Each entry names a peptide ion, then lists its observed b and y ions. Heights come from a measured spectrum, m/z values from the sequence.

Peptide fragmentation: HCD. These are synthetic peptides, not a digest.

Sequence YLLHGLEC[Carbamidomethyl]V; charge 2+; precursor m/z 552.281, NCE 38
> 118.086 | 0.65 y1
> 277.155 | 0.47 b2
> 278.117 | 0.94 y2
> 390.239 | 0.07 b3
> 527.298 | 0.34 b4
> 584.319 | 1.00 b5
> 697.403 | 0.61 b6
> 714.324 | 0.15 y6
> 826.446 | 0.64 b7
> 940.492 | 0.07 y8
> 986.476 | 0.07 b8

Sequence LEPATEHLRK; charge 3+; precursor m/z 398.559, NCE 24
> 243.134 | 0.15 b2
> 392.227 | 0.05 y6^2+
> 416.298 | 0.02 y3
> 427.746 | 0.06 y7^2+
> 476.272 | 1.00 y8^2+
> 540.793 | 0.02 y9^2+
> 553.357 | 0.03 y4
> 682.399 | 0.02 y5
> 783.447 | 0.04 y6
> 854.484 | 0.02 y7

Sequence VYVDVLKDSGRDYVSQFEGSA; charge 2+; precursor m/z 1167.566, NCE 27
> 263.139 | 0.28 b2
> 362.207 | 0.11 b3
> 477.234 | 0.51 b4
> 510.219 | 0.15 y5
> 576.303 | 0.31 b5
> 689.387 | 0.19 b6
> 725.310 | 0.25 y7
> 823.376 | 0.11 y15^2+
> 912.960 | 0.37 b16^2+
> 929.453 | 0.34 y17^2+
> 932.509 | 0.26 b8
> 986.494 | 0.46 b17^2+
> 986.966 | 0.34 y18^2+
> 987.442 | 0.23 y9
> 1036.500 | 0.18 y19^2+
> 1051.016 | 1.00 b18^2+
> 1079.526 | 0.35 b19^2+
> 1123.042 | 0.33 b20^2+
> 1347.690 | 0.19 b12
> 1402.623 | 0.33 y13
> 1517.650 | 0.31 y14
> 1609.822 | 0.33 b14
> 1645.745 | 0.15 y15

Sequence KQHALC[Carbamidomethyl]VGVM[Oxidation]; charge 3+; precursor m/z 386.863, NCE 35
> 166.053 | 1.00 y1
> 197.614 | 0.04 b3^2+
> 233.132 | 0.03 b4^2+
> 257.161 | 0.02 b2
> 265.122 | 0.05 y2
> 289.674 | 0.06 b5^2+
> 369.689 | 0.30 b6^2+
> 394.220 | 0.12 b3
> 419.224 | 0.07 b7^2+
> 447.734 | 0.14 b8^2+
> 465.257 | 0.09 b4
> 497.269 | 0.01 b9^2+
> 578.341 | 0.07 b5
> 738.372 | 0.05 b6
> 894.461 | 0.09 b8

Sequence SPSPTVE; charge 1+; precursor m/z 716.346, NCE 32
> 148.060 | 0.06 y1
> 185.092 | 0.29 b2
> 247.129 | 0.24 y2
> 272.124 | 0.14 b3
> 348.177 | 0.05 y3
> 369.177 | 0.06 b4
> 445.229 | 1.00 y4
> 470.225 | 0.13 b5
> 532.261 | 0.11 y5
> 569.293 | 0.21 b6
> 629.314 | 0.06 y6

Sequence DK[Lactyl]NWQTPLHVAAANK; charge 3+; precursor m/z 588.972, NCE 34
> 131.081 | 0.15 y2^2+
> 147.113 | 0.54 y1
> 202.119 | 0.09 y4^2+
> 261.156 | 0.35 y2
> 316.150 | 0.89 b2
> 332.193 | 0.21 y3
> 355.701 | 0.32 y7^2+
> 403.230 | 0.22 y4
> 430.193 | 0.56 b3
> 460.769 | 0.41 y9^2+
> 474.267 | 0.64 y5
> 511.293 | 0.25 y10^2+
> 573.336 | 0.43 y6
> 575.322 | 0.09 y11^2+
> 616.273 | 0.08 b4
> 668.362 | 0.11 y12^2+
> 710.394 | 0.42 y7
> 717.362 | 0.09 b12^2+
> 725.383 | 0.08 y13^2+
> 823.478 | 0.08 y8
> 920.531 | 1.00 y9
> 1021.579 | 0.53 y10
> 1149.637 | 0.19 y11

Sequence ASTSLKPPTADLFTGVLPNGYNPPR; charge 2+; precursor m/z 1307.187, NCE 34
> 159.076 | 0.16 b2
> 175.119 | 0.34 y1
> 347.156 | 0.27 b4
> 369.224 | 0.57 y3
> 460.240 | 0.17 b5
> 483.267 | 0.12 y4
> 685.388 | 0.35 b7
> 914.448 | 0.90 y8
> 1013.523 | 1.00 y19^2+
> 1027.532 | 0.52 y9
> 1077.571 | 0.14 y20^2+
> 1183.622 | 0.35 y11
> 1284.670 | 0.38 y12
> 1431.738 | 0.22 y13
> 1544.822 | 0.66 y14
> 1659.849 | 0.27 y15
> 1928.986 | 0.15 y18

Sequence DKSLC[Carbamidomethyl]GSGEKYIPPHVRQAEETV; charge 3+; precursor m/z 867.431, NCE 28
> 118.086 | 0.03 y1
> 219.134 | 0.08 y2
> 244.129 | 0.13 b2
> 331.161 | 0.05 b3
> 444.245 | 0.05 b4
> 534.775 | 0.08 y9^2+
> 583.302 | 0.07 y10^2+
> 604.276 | 0.13 b5
> 613.280 | 0.23 b11^2+
> 631.828 | 1.00 y11^2+
> 669.822 | 0.20 b12^2+
> 688.370 | 0.03 y12^2+
> 766.874 | 0.03 b14^2+
> 832.416 | 0.03 y7
> 835.404 | 0.05 b15^2+
> 926.981 | 0.03 y16^2+
> 931.484 | 0.03 y8
> 934.393 | 0.05 b9
> 970.497 | 0.03 y17^2+
> 999.008 | 0.08 y18^2+
> 1062.488 | 0.07 b10
> 1068.543 | 0.05 y9
> 1079.023 | 0.12 y19^2+
> 1135.565 | 0.07 y20^2+
> 1165.596 | 0.13 y10
> 1179.081 | 0.17 y21^2+
> 1191.579 | 0.05 b21^2+
> 1225.552 | 0.05 b11
> 1262.649 | 0.38 y11
> 1338.636 | 0.12 b12
> 1375.733 | 0.03 y12

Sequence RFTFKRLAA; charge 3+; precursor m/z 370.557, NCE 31
> 161.092 | 0.15 y2
> 203.116 | 0.04 b3^2+
> 279.690 | 0.08 y5^2+
> 304.177 | 0.55 b2
> 353.224 | 0.15 y6^2+
> 405.224 | 0.99 b3
> 418.748 | 0.69 b6^2+
> 430.277 | 0.60 y4
> 475.290 | 0.15 b7^2+
> 477.282 | 0.07 y8^2+
> 510.809 | 0.22 b8^2+
> 552.293 | 0.17 b4
> 558.372 | 1.00 y5
> 680.388 | 0.05 b5
> 705.441 | 0.26 y6
> 806.488 | 0.03 y7